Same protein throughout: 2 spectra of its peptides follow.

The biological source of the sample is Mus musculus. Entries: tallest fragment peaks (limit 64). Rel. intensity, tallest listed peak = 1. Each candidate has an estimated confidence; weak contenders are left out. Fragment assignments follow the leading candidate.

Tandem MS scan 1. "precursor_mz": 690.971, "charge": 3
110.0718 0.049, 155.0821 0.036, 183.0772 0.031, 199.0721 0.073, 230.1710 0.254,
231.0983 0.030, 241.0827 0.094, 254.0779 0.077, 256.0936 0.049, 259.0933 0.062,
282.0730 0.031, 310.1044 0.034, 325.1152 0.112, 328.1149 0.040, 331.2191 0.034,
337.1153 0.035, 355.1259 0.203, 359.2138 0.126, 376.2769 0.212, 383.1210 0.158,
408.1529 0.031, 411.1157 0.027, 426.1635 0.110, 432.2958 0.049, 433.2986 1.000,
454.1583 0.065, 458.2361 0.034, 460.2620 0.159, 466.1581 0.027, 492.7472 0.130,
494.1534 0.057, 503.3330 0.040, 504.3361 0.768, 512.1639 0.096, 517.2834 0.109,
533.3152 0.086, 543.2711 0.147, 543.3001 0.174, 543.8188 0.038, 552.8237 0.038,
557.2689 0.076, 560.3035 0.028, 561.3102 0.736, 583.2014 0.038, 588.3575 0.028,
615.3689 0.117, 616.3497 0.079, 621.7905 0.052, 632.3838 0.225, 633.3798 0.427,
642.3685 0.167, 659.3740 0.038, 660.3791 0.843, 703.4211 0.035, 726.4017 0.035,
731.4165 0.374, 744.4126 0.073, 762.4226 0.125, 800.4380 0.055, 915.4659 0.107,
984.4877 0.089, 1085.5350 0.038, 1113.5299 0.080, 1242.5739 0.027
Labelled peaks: y(1) at 376.2769; y(2) at 433.2986; y(3) at 504.3361; y(4) at 633.3798; y(5) at 762.4226; b(1) at 359.2138; b(2) at 460.2620; b(3) at 561.3102; b(4) at 660.3791; b(5) at 731.4165; y(4)-H2O at 615.3689; y(4)-NH3 at 616.3497; y(5)-H2O at 744.4126; b(3)-H2O at 543.3001; b(4)-H2O at 642.3685; b(6)-H3PO4 at 800.4380; b(7)-H3PO4 at 915.4659; a(1) at 331.2191; a(3) at 533.3152; a(4) at 632.3838; a(5) at 703.4211; internal EE-CO at 231.0983; internal EE-H2O at 241.0827; internal EE at 259.0933; cleaved tag at 230.1710
Sequence: [TMT6plex]-ETTVAS[Phospho]DS[Phospho]EEEAGK[TMT6plex] (99%)

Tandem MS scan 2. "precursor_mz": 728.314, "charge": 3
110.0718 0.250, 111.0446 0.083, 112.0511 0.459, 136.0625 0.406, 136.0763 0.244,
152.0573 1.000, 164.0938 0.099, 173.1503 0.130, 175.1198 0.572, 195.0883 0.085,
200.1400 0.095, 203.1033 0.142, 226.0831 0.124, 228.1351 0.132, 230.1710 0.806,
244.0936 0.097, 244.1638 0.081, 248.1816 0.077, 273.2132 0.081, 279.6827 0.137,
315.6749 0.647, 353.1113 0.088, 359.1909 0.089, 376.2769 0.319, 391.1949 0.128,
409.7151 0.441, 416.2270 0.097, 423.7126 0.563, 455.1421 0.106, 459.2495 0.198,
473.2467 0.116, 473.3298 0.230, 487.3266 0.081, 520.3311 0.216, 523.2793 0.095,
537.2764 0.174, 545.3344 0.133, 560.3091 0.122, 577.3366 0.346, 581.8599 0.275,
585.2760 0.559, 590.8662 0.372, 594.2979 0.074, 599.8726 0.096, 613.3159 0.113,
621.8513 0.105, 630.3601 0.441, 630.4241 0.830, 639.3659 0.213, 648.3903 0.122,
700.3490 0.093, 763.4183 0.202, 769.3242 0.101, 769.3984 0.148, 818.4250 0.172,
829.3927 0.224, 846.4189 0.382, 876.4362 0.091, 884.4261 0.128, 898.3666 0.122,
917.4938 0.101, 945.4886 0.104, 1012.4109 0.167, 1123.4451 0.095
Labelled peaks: y(1) at 175.1198; y(3) at 391.1949; y(5) at 585.2760; b(3)++ at 315.6749; b(4)++ at 359.1909; b(5) at 846.4189; b(5)++ at 423.7126; b(6) at 945.4886; b(6)++ at 473.2467; b(7)++ at 537.2764; b(8)++ at 594.2979; y(7)-H3PO4 at 769.3242; y(8)-H3PO4 at 898.3666; y(9)-H3PO4 at 1012.4109; b(3)-NH3 at 613.3159; b(4)-NH3 at 700.3490; b(5)-NH3 at 829.3927; a(5) at 818.4250; a(6) at 917.4938; imm(H) at 110.0718; cleaved tag at 230.1710
Sequence: [TMT6plex]-REDSEVQNES[Phospho]DGHTDR (99%)

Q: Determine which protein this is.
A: Protein IWS1 homolog (Iws1, Q8C1D8).

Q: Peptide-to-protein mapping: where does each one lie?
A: REDSEVQNESDGHTDR (286-301), ETTVASDSEEEAGK (379-392).

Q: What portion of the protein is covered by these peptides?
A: 4% of the protein: 30 of 766 residues.